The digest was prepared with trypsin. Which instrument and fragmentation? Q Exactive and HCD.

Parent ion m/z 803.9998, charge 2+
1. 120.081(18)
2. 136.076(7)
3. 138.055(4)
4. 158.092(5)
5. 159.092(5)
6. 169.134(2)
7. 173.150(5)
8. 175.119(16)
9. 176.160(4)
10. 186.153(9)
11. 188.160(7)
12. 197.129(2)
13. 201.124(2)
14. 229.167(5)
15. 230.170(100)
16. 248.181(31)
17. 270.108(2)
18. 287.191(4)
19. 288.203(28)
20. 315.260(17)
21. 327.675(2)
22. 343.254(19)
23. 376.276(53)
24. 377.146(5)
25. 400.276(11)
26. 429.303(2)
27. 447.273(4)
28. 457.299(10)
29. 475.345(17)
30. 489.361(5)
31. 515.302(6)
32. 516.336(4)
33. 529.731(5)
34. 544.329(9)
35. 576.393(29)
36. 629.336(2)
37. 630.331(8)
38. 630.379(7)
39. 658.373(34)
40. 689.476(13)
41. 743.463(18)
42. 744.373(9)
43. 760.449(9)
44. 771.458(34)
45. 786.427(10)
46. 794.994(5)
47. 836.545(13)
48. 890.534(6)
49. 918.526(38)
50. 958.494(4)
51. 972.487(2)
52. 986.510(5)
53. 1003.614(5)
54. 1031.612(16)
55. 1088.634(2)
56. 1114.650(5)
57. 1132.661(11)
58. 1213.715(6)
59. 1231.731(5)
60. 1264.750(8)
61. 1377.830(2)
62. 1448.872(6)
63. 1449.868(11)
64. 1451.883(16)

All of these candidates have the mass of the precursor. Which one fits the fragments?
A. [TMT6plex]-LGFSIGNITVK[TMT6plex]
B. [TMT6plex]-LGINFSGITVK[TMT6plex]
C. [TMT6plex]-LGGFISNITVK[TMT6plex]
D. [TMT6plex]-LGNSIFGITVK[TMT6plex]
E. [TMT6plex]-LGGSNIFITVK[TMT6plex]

Candidate E.

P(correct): 0.99
Ion assignments:
- y_1, 376.276
- y_2, 475.345
- y_3, 576.393
- y_4, 689.476
- y_5, 836.545
- y_10, 1264.750
- b_1, 343.254
- b_2, 400.276
- b_3, 457.299
- b_4, 544.329
- b_5, 658.373
- b_6, 771.458
- b_7, 918.526
- b_8, 1031.612
- b_9, 1132.661
- b_10, 1231.731
- b_9-H2O, 1114.650
- b_10-H2O, 1213.715
- a_1, 315.260
- a_3, 429.303
- a_4, 516.336
- a_5, 630.379
- a_6, 743.463
- a_7, 890.534
- a_8, 1003.614
- p-H2O^2, 794.994
- internal TV, 201.124
- imm F, 120.081
- cleaved tag, 230.170